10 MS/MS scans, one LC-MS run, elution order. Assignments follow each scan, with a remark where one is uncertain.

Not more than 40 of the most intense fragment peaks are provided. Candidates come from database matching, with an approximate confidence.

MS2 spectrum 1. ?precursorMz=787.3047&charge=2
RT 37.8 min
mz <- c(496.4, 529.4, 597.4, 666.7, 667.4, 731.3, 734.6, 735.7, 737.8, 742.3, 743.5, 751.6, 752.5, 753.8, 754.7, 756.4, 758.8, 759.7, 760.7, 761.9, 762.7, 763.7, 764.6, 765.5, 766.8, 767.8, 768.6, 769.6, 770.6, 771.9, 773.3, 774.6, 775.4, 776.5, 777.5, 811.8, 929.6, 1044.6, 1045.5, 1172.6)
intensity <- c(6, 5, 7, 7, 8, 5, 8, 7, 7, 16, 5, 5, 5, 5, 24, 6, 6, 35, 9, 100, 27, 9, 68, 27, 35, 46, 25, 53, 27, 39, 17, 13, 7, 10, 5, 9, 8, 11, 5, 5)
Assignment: GPSC[Carbamidomethyl]QDC[Carbamidomethyl]D[Carbamidomethyl]TGYTR (prob. 0.40)
Ion assignments: 496.4 y4, 597.4 y5, 769.6 y6, 929.6 y7, 1044.6 y8, 1172.6 y9, 751.6 y6-H2O, 770.6 y6 iso1, 1045.5 y8 iso1

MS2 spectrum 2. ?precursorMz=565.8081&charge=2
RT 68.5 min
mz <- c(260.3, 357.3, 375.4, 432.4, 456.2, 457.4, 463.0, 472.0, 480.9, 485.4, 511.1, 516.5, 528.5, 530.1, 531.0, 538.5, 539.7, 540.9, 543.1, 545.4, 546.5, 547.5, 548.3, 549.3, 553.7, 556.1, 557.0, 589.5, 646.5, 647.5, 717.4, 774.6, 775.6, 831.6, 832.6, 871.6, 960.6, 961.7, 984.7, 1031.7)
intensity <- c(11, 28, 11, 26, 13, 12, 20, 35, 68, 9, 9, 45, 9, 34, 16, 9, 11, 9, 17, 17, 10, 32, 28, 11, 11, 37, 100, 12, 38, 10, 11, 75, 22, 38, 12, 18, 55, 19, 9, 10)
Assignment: VAEGQTLD[Carbamidomethyl]LK (prob. 0.70)
Ion assignments: 260.3 y2, 432.4 y3, 545.4 y4, 646.5 y5, 774.6 y6, 831.6 y7, 960.6 y8, 480.9 y8^2+, 1031.7 y9, 516.5 y9^2+, 357.3 b4, 485.4 b5, 871.6 b8, 984.7 b9, 528.5 y4-NH3, 557.0 parent-H2O^2+, 647.5 y5 iso1, 775.6 y6 iso1, 832.6 y7 iso1, 961.7 y8 iso1

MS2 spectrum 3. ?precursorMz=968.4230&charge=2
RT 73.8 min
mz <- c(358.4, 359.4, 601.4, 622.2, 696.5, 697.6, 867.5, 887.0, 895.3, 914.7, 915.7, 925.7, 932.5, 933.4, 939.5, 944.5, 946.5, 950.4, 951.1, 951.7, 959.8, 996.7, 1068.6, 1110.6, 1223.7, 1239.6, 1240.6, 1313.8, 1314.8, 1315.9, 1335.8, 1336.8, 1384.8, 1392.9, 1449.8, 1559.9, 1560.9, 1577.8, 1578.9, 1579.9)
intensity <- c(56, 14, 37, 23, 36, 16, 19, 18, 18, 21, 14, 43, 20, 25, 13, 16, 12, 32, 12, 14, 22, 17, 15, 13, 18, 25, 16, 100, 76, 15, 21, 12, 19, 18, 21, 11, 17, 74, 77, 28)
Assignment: GGC[Propionamide]HTDALC[Carbamidomethyl]SYVGPGQSR (prob. 0.35)
Ion assignments: 601.4 y6, 950.4 y9, 1110.6 y10, 1223.7 y11, 1335.8 b12, 932.5 y9-H2O, 1392.9 b13 or y13-NH3, 959.8 parent-H2O^2+, 1336.8 b12 iso1

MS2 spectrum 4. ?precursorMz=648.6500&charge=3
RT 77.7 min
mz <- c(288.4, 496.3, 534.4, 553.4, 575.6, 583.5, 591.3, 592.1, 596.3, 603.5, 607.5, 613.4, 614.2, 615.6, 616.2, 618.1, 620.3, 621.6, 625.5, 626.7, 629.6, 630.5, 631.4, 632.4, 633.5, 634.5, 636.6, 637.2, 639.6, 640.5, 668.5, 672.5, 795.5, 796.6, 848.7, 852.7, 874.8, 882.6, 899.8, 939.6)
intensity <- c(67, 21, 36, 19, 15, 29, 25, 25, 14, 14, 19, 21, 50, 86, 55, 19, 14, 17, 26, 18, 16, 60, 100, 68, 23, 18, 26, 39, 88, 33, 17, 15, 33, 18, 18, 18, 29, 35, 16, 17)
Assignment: VPGHED[Carbamidomethyl]GVTISGLEPDHK (prob. 0.25) / VPGHE[Carbamidomethyl]DGVTISGLEPDHK (prob. 0.25) / VPGH[Carbamidomethyl]EDGVTISGLEPDHK (prob. 0.20)
Ion assignments for the first candidate: 496.3 y4, 625.5 y5, 795.5 y7, 882.6 y8, 874.8 y16^2+, 848.7 b8, 575.6 b11^2+, 899.8 b17^2+, 618.1 y12-H2O^2+, 796.6 y7 iso1

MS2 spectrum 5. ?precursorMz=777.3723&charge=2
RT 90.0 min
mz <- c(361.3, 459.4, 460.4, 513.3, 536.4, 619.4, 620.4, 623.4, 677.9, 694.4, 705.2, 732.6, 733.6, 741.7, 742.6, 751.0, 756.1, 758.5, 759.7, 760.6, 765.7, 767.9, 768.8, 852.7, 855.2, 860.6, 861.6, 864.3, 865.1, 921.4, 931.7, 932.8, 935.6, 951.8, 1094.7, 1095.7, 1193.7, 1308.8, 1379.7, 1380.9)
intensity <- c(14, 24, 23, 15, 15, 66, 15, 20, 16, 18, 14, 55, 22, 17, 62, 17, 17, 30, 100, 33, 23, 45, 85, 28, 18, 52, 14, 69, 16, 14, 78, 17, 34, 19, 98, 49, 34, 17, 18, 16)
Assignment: SSE[Carbamidomethyl]VYAQLC[Carbamidomethyl]NVAR (prob. 0.70)
Ion assignments: 459.4 y4, 619.4 y5, 732.6 y6, 860.6 y7, 931.7 y8, 1094.7 y9, 1193.7 y10, 361.3 b3, 460.4 b4, 623.4 b5, 694.4 b6, 935.6 b8, 1308.8 b11, 1379.7 b12 or y11, 768.8 parent-H2O^2+, 620.4 y5 iso1, 733.6 y6 iso1, 861.6 y7 iso1, 932.8 y8 iso1

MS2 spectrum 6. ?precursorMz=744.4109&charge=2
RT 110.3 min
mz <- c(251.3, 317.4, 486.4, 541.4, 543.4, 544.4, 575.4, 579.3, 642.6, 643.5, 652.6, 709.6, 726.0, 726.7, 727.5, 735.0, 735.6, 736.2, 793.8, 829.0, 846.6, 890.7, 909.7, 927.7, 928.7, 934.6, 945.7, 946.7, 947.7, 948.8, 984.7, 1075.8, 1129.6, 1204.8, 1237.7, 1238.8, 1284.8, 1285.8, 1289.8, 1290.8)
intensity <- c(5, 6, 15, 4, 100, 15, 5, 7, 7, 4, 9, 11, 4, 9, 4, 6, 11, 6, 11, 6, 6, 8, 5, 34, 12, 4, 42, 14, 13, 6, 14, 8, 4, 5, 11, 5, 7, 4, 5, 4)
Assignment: unassigned

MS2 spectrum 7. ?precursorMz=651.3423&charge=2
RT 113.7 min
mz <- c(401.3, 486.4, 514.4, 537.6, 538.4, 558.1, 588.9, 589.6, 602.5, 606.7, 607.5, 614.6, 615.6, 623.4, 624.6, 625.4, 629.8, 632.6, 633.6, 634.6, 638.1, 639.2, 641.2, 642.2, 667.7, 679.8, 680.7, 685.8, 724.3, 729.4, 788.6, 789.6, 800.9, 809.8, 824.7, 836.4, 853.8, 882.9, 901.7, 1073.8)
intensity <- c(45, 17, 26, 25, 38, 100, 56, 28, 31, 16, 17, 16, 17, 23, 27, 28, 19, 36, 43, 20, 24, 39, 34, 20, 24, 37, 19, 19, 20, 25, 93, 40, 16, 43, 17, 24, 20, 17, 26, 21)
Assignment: IDD[Carbamidomethyl]IWNLEVK (prob. 0.35)
Ion assignments: 602.5 y5, 788.6 y6, 901.7 y7, 1073.8 y8, 537.6 y8^2+, 401.3 b3, 514.4 b4, 486.4 a4, 789.6 y6 iso1

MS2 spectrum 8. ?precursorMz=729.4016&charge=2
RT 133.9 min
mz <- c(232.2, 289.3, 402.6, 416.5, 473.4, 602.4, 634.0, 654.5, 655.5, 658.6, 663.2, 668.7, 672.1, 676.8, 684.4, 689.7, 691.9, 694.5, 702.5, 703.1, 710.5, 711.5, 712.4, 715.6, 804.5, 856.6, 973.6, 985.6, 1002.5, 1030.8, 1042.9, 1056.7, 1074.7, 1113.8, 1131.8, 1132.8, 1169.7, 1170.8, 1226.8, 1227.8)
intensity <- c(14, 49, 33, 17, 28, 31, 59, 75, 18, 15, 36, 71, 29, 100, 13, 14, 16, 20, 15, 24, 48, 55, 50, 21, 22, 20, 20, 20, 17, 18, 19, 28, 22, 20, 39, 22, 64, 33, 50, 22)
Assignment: no reliable match

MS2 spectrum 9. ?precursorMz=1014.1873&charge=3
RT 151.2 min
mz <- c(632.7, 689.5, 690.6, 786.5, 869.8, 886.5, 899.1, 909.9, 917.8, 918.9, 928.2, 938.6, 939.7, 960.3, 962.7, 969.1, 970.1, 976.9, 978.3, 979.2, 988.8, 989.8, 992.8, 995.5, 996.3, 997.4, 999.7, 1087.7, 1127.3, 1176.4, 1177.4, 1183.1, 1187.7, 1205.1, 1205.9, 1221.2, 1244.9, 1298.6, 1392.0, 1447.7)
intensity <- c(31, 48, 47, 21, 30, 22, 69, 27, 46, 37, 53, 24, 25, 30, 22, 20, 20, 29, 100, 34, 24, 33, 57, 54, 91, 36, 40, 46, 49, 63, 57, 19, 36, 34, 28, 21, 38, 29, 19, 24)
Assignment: TPVLSAEASTGETPN[Deamidated]LGEVVVAEVGWDALK (prob. 0.50)
Ion assignments: 632.7 y5, 689.5 y6, 917.8 y8, 988.8 y9, 1087.7 y10, 899.1 y17^2+, 1244.9 b13, 928.2 b19^2+, 1127.3 b23^2+, 1298.6 b26^2+, 1447.7 b29^2+, 939.7 b10-H2O, 869.8 b18-H2O^2+

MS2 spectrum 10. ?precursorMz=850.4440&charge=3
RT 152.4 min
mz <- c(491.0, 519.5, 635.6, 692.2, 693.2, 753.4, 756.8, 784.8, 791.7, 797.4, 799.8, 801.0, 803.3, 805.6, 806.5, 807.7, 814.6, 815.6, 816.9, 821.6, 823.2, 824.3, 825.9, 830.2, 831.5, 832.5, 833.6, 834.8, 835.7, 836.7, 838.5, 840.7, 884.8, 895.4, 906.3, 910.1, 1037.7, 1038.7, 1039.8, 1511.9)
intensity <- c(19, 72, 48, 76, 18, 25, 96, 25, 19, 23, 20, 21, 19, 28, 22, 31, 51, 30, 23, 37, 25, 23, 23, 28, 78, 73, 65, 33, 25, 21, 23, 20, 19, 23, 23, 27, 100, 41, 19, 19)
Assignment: no reliable match

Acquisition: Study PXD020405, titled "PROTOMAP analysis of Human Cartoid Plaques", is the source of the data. The sample was sourced from Homo sapiens. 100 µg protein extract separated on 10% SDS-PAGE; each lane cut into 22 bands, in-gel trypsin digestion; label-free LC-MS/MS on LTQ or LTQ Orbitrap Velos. The sample: material: carotid atherosclerotic plaque tissue; clinical group: carotid atherosclerosis; method: SDS-PAGE in-gel tryptic digest, label-free LC-MS/MS; fraction: gel band 1. Proteins were proteolysed with trypsin. Tandem mass spectra were obtained by CID. Low-resolution MS/MS; allow 0.5 m/z on fragment masses.